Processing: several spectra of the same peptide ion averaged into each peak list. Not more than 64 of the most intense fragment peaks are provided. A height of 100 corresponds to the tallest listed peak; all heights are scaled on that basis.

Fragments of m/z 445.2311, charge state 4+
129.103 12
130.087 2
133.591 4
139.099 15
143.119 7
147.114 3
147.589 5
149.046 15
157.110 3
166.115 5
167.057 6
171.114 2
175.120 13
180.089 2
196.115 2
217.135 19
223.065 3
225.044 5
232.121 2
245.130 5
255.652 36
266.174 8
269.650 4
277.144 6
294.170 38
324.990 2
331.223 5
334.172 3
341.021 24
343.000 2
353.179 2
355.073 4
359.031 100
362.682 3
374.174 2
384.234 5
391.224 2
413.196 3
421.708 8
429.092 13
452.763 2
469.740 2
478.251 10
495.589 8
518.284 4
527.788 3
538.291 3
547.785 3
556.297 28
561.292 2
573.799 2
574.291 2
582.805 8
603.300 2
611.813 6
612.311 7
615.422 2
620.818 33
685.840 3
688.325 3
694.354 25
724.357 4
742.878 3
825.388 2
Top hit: RHPFEGVLHNMERR [almost certain]
Modified residues: none; Chemical formula: C76H120N28O20S; From protein: UvrABC system protein A (uvrA, P0A698); Protein's organism: Escherichia coli; Residues the ladder does not order: R1-H2, N10-E12
Labelled peaks: 294.170 b2 | 620.818 y10²⁺ | 556.297 y9²⁺ | 694.354 y11²⁺ | 217.135 internal-PF-CO | 175.120 y1 | 478.251 y7²⁺ | 266.174 a2 | 421.708 y6²⁺ | 495.589 y12³⁺ | 612.311 y10-NH3²⁺ | 611.813 y10-H2O²⁺ | 277.144 b2-NH3 | 245.130 internal-PF | 147.589 b2²⁺ | 166.115 y2²⁺ | 331.223 y2 | 724.357 b6 | 269.650 b4²⁺ | 688.325 y5-NH3 | 547.785 y9-NH3²⁺ | 527.788 y8²⁺ | 685.840 y11-NH3²⁺ | 362.682 b6²⁺ | 413.196 y6-NH3²⁺ | 742.878 y12²⁺ | 157.110 y1-H2O | 334.172 b5²⁺ | 538.291 b4 | 825.388 y6-NH3 | 374.174 internal-PFE | 353.179 y5²⁺ | 391.224 b3 | 196.115 b3²⁺ | 469.740 y7-NH3²⁺

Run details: The material is from Escherichia coli. Fragmentation was carried out by HCD.